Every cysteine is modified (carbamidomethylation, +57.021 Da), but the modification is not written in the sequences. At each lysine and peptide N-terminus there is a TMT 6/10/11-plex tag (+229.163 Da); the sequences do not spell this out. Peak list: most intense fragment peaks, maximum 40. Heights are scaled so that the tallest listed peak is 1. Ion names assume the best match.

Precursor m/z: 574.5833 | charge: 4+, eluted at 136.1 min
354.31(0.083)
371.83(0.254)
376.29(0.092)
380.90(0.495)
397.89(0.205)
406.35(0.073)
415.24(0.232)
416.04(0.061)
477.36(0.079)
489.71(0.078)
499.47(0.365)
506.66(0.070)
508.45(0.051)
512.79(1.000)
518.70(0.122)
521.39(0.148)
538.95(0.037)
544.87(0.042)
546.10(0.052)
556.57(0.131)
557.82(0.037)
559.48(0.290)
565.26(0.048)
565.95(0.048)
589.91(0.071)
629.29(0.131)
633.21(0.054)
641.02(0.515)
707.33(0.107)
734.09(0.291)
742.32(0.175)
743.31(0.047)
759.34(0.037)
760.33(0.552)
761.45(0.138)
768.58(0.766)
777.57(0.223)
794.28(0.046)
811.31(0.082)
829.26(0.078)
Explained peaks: 376.29: y1, 477.36: y2, 760.33: y4, 380.90: y4++, 559.48: y5++, 641.02: y6++, 734.09: y7++, 777.57: y8++, 518.70: y8+++, 556.57: y9+++, 629.29: b4, 742.32: b5, 829.26: b6, 415.24: b6++, 589.91: b8++, 768.58: b9++, 811.31: b6-H2O, 499.47: b7-H2O++, 761.45: y4 isotope
Hits:
1) AAEQISWYKPWTK: near certain, 99%
Modifications: only the fixed ones; Precursor mass error: +0.4 ppm; Bond coverage: 8 of 12; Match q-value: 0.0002; Precursor neutral mass: 2294.304 Da

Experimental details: Species of origin: Homo sapiens. The sample: run type: fraction series; material: hiPSC-derived pancreatic endocrine cells and adult pancreatic islets (mixed in TMT pool); extract: basic pH reversed-phase peptide fraction. enzyme=trypsin. The spectra come from Orbitrap Fusion, and fragmentation was by CID. MS2 resolution: low (0.5 m/z tolerance).